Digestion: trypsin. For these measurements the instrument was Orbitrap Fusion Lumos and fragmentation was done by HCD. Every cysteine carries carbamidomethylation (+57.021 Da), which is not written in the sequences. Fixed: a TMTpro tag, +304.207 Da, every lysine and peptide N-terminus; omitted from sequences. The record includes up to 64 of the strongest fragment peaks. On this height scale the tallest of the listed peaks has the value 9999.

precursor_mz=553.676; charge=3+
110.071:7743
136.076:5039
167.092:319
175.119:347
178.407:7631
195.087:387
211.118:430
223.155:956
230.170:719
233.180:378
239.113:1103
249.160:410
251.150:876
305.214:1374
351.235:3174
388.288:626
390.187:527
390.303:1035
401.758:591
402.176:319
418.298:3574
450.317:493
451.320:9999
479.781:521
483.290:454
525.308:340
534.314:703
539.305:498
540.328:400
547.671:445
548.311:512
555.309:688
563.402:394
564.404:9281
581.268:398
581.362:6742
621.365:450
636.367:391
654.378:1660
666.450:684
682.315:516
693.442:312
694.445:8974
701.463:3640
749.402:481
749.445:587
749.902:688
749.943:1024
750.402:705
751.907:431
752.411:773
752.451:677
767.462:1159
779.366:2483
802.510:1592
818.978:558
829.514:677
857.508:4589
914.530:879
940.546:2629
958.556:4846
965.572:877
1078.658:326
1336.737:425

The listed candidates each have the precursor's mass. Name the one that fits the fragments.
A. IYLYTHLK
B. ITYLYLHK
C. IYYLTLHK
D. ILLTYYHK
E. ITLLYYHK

IYLYTHLK (A).

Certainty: 99%
What each peak is:
451.32	y1
564.40	y2
701.46	y3
351.24	y3^2
802.51	y4
401.76	y4^2
965.57	y5
483.29	y5^2
1078.66	y6
621.37	y7^2
418.30	b1
581.36	b2
694.45	b3
857.51	b4
958.56	b5
548.31	b6^2
940.55	b5-18
539.31	b6-18^2
390.30	a1
666.45	a3
829.51	a4
547.67	parent-18^3
211.12	int TH-28
223.16	int HL-28
239.11	int TH
251.15	int HL
402.18	int YTH
110.07	imm H
136.08	imm Y
305.21	intact tag